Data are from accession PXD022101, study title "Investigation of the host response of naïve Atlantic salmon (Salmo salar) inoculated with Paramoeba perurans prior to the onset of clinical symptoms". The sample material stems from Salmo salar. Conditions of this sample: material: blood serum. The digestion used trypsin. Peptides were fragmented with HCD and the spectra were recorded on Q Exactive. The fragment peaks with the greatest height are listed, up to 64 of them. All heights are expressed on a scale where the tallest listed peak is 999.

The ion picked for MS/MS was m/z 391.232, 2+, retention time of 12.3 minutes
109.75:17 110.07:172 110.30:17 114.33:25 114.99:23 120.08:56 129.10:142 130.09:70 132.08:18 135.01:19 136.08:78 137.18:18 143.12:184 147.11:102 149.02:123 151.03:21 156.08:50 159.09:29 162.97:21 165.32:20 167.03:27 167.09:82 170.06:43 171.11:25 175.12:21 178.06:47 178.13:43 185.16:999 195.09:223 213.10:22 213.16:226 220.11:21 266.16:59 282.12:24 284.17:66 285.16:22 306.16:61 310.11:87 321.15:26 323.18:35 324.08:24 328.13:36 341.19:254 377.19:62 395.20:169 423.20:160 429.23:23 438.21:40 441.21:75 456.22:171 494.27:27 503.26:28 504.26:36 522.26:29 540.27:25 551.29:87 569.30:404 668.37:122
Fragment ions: Imm-H = 110.07, y1-H2O = 129.10, y1-NH3 = 130.09, y1 = 147.11, int(GH-CO) = 167.09, a2 = 185.16, int(GH) = 195.09, b2 = 213.16, y2-H2O = 266.16, y2 = 284.17, y5 2+ = 285.16, int(DGH) = 310.11, y3-H2O = 323.18, y3 = 341.19, int(IDGH) = 423.20, y4-H2O = 438.21, y4 = 456.22, y5-H2O = 551.29, y5 = 569.30, y6 = 668.37
Putative peptide: LVIDGHK
Probability: 99%
PTMs: none
Chemical formula: C35H60N10O10
Intensity explained: 69%
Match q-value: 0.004
Stretches of unproven order: none